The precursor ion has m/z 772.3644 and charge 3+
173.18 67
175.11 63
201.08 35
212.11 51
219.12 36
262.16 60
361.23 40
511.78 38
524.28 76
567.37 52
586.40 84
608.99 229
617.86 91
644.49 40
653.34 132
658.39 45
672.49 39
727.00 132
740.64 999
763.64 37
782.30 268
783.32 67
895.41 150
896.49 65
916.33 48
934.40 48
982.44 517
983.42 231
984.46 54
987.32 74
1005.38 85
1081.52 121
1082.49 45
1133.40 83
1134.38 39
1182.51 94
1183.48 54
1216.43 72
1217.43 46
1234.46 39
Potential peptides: {"FASTHTDSSAQTVSLEDYISR": "very high"}
Elemental formula: C98H151N27O38; Intensity explained: 63%; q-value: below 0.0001; Residues whose order the peaks leave open: F1-A2, S3-S9, D17-I19
Annotation: 175.11 is y1, 201.08 is b2-H2O, 219.12 is b2, 262.16 is y2, 567.37 is b11++, 608.99 is b12-H2O++, 617.86 is b12++, 653.34 is y5, 658.39 is b13-H2O++, 782.30 is y6, 783.32 is y6 13C, 895.41 is y7, 896.49 is y7 13C, 916.33 is b9-H2O, 934.40 is b9, 982.44 is y8, 983.42 is y8 13C, 987.32 is b10-H2O, 1005.38 is b10, 1081.52 is y9, 1082.49 is y9 13C, 1133.40 is b11, 1134.38 is b11 13C, 1182.51 is y10, 1183.48 is y10 13C, 1216.43 is b12-H2O, 1234.46 is b12

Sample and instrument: Peptides were generated by digestion with trypsin. Peptides were fragmented with HCD and the spectra were recorded on Orbitrap Fusion. Fragment m/z values are accurate only to about 0.5.